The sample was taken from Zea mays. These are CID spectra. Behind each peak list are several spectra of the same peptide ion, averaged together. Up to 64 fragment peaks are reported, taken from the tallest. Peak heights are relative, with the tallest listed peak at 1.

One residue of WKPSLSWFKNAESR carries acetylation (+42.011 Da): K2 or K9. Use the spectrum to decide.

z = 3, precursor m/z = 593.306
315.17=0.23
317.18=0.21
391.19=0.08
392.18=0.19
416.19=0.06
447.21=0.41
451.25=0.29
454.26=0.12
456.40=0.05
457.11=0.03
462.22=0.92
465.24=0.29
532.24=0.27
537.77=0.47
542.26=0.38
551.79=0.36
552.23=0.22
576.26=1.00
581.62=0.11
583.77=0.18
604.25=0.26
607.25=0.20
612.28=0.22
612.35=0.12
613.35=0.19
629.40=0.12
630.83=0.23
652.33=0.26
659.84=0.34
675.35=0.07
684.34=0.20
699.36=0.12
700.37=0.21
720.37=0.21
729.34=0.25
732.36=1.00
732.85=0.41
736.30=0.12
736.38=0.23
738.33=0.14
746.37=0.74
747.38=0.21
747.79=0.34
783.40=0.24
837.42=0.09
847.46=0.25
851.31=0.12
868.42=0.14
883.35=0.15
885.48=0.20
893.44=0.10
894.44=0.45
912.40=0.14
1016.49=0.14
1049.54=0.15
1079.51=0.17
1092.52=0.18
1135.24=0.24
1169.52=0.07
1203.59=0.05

Looking at y7^2 at 447.21, y12^2 at 732.36 and y6 at 746.37, the match is with K9, not with K2. K9 is the site: WKPSLSWFK[Acetyl]NAESR.

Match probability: 0.99
Peak assignments:
391.19  y3
462.22  y4
576.26  y5
746.37  y6
893.44  y7
447.21  y7^2
1079.51  y8
583.77  y9^2
732.36  y12^2
315.17  b2
612.35  b5
699.36  b6
885.48  b7
729.34  y6-NH3
868.42  b7-NH3
732.85  y12^2 13C
747.38  y6 13C